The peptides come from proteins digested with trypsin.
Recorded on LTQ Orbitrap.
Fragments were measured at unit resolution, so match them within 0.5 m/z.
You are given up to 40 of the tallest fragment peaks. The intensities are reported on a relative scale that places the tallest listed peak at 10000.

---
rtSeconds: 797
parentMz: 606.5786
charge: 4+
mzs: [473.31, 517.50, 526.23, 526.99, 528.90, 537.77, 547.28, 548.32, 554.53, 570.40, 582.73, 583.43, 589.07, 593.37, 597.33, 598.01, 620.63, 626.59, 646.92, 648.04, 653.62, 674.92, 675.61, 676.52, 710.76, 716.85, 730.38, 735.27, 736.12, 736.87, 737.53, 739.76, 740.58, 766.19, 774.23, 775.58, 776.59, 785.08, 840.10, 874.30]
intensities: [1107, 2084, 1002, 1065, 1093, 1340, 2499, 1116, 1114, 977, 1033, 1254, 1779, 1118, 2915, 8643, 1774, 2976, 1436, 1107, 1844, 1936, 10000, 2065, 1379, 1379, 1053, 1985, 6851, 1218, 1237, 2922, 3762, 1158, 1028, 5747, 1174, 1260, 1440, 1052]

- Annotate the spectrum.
  646.92 y12++
675.61 y13++ +G
775.58 y15++ +AE
840.10 y16++ +E
547.28 b5
874.30 b8 +PTE
473.31 b9++ +A
537.77 b10++ +E
737.53 b14++
736.12 b21+++
548.32 b5 13C

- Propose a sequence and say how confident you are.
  {"FKGDVPTEAEGQLTLHGVTKPAK": "99%"}

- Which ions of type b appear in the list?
  b5, b8, b9, b10, b14 and b21.

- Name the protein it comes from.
  Polyisoprenoid-binding protein (GJQ57_23390, A0A7X2HS17, Ralstonia pickettii), residues 112 to 134 (shared; other genes: 2).

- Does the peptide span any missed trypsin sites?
  1: after K2.

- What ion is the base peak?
  The m/z 675.61 peak is y13++, meaning the last 13 residues (GQLTLHGVTKPAK), charge 2+.